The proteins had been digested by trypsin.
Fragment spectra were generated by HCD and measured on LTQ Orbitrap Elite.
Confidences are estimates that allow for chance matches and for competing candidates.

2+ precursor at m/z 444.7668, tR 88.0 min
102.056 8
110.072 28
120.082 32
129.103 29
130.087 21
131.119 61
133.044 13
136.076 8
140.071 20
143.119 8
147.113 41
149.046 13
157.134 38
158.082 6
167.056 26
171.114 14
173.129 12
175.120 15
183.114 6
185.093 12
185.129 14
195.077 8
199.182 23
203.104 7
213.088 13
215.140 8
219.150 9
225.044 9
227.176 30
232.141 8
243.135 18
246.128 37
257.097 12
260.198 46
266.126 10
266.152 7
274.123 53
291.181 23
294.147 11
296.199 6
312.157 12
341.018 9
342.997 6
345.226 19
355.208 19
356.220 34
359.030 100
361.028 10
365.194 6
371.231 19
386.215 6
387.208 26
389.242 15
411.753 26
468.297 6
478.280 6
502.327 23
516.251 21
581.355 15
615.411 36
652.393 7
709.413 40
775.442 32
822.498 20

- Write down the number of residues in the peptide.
  7 residues in total.

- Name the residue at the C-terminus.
  Lysine (K).

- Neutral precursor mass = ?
  Taking the proton mass 1.00728 off the m/z and then multiplying by 2 gives 887.519 Da.

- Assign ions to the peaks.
  102.056 is imm E; 129.103 is y1-H2O+; 130.087 is y1-NH3+; 133.044 is imm C(cam); 147.113 is y1+; 246.128 is a2+; 260.198 is y2+; 274.123 is b2+; 356.220 is internal-LLE; 371.231 is y3-H2O+; 387.208 is b3+; 389.242 is y3+; 502.327 is y4+; 516.251 is internal-C(+57.02)LLE; 615.411 is y5+; 775.442 is y6+

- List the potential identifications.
  LC(+57.02)LLEIK [99%]

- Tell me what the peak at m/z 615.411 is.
  The identity of the m/z 615.411 peak is y5+: the last 5 residues (LLEIK), charge 1+.

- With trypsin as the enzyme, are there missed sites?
  Zero.

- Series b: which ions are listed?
  b2 and b3.